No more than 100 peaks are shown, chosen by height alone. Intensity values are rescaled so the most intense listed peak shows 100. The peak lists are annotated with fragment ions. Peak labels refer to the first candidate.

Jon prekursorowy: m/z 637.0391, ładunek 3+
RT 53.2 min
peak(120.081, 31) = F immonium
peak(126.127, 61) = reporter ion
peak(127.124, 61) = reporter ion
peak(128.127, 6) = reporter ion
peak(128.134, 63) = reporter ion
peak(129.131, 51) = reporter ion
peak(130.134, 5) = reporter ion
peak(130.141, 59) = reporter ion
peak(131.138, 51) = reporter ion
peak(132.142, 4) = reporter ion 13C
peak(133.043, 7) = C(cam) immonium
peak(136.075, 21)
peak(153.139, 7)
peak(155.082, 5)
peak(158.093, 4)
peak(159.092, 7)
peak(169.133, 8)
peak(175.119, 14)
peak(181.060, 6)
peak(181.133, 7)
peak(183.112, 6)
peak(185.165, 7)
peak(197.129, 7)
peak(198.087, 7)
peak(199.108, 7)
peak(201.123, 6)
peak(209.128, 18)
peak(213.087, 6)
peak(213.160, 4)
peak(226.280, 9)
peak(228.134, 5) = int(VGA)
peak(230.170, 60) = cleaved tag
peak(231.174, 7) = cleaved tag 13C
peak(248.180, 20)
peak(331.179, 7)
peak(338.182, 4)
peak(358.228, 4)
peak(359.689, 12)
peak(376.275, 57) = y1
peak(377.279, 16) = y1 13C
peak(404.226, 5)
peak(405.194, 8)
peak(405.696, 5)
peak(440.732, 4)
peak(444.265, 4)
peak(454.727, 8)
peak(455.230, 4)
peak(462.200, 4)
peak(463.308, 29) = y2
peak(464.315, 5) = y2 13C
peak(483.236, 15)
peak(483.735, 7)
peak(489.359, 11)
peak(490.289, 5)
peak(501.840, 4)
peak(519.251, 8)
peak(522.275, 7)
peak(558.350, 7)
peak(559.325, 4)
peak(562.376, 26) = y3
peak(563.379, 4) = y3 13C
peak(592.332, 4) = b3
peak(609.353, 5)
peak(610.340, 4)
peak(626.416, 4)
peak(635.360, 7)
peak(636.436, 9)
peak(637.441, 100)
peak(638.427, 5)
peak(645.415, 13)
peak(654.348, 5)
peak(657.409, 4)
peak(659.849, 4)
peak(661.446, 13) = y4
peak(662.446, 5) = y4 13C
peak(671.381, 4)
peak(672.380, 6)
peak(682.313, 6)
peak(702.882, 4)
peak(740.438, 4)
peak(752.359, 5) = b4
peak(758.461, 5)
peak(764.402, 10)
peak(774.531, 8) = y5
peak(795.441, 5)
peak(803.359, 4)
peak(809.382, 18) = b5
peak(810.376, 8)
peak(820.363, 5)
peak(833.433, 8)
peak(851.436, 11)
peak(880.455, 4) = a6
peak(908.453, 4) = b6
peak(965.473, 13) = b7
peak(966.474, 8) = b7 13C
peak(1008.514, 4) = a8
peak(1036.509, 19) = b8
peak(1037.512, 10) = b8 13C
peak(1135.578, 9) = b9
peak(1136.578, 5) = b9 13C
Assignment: (tmt)-TFNC(cam)GVGAVLVVSK(tmt) - high
Molecular formula: C80[13C]8H147N19[15N]2O23S
Mass error: +2.4 ppm
Explained intensity: 57%
From protein: Trifunctional purine biosynthetic protein adenosine-3 (GART, P22102)
Residues: 730-743
Taxon: Homo sapiens
Precursor neutral mass: 1908.095 Da

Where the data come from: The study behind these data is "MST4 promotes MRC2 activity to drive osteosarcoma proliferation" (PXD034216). Material from Homo sapiens was analysed. Proteolysis was carried out with trypsin. Acquisition: HCD on Orbitrap Fusion.